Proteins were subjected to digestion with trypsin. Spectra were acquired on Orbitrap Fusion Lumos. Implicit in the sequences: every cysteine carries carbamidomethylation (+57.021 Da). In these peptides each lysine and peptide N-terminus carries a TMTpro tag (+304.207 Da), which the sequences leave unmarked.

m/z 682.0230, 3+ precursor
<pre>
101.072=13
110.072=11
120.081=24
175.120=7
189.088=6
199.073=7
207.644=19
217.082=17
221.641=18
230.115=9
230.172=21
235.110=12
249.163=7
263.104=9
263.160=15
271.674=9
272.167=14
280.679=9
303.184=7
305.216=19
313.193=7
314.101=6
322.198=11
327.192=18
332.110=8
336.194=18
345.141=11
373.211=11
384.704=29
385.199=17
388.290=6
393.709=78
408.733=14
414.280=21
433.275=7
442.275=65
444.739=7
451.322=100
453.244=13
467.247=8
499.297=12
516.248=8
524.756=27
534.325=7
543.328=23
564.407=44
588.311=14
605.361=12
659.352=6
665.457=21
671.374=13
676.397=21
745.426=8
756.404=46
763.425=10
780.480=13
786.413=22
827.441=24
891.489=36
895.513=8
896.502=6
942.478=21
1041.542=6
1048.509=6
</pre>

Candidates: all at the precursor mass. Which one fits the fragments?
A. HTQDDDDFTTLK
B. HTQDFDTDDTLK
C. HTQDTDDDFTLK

B - HTQDFDTDDTLK. In terms of matched b and y ions, the counts are 11 for A, 16 for B and 11 for C.

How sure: 0.99
Annotated peaks: [(451.322, "y1"), (564.407, "y2"), (665.457, "y3"), (780.480, "y4"), (895.513, "y5"), (442.275, "b1"), (221.641, "b1^2+"), (543.328, "b2"), (272.167, "b2^2+"), (671.374, "b3"), (336.194, "b3^2+"), (786.413, "b4"), (393.709, "b4^2+"), (467.247, "b5^2+"), (1048.509, "b6"), (524.756, "b6^2+"), (263.160, "b2-18^2+"), (327.192, "b3-18^2+"), (384.704, "b4-18^2+"), (385.199, "b4-17^2+"), (516.248, "b6-17^2+"), (414.280, "a1"), (189.088, "DT-28 internal"), (199.073, "DT-18 internal"), (217.082, "DT internal"), (230.115, "TQ internal"), (235.110, "DF-28 internal"), (263.104, "DF internal"), (314.101, "DTD-18 internal"), (332.110, "DTD internal"), (345.141, "TQD internal"), (101.072, "immonium Q"), (110.072, "immonium H"), (120.081, "immonium F"), (305.216, "intact tag")]
Probably mixed in: QTAASAGLVDAPAPSAASR (3+), giving y1 175.120, b2 534.325, y6 588.311, b3 605.361, y7 659.352, b4 676.397, y8 756.404, y9 827.441, b7 891.489, y11 1041.542